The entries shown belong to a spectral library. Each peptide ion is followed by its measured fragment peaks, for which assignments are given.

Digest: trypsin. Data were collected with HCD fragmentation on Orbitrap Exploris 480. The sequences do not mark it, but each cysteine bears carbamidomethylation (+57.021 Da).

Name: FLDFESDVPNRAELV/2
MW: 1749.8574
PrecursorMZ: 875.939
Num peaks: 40
110.070 14
120.080 100 imm(F)
129.101 34
136.075 61
143.117 10
147.112 15
159.091 20
169.096 12
171.112 10
173.127 15
175.118 15
199.180 12
200.139 11
201.122 19 internal LD-28
211.143 11
213.086 10
215.137 18 internal EL-28
227.101 12
227.174 16
228.133 15
229.117 11 internal LD
233.164 47 a2
235.107 17
235.143 10
243.133 11 internal EL
261.158 23 b2
263.138 15
298.211 23
299.169 11
376.182 29 b3
559.321 12
672.402 12
798.442 59 y7
897.505 24 y8
1012.534 10 y9
1099.570 30 y10
1228.608 18 y11
1375.677 15 y12
1490.705 18 y13
1491.710 19 y13 M+1
Confidence: very strong

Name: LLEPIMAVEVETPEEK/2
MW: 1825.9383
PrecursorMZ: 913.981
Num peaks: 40
120.080 22
129.102 24 y1-18
136.075 26
147.112 15 y1
175.118 16
183.148 46
187.143 69
199.180 62 a2
211.143 34
215.138 48
221.127 35
227.174 57 b2
232.074 26
249.123 42
286.174 18
290.079 24
342.182 21 internal PIM
361.115 34
413.218 18 internal PIMA
502.250 49 y4
509.271 14
565.272 15
575.246 15
603.295 25 y5
669.299 22
732.332 16 y6
793.380 18
800.868 20
831.404 20 y7
960.448 37 y8
979.464 23
1010.474 100
1059.517 32 y9
1121.505 31
1130.551 39 y10
1138.536 18
1251.615 15
1252.616 16
1261.594 38 y11
1471.724 33 y13
Confidence: very strong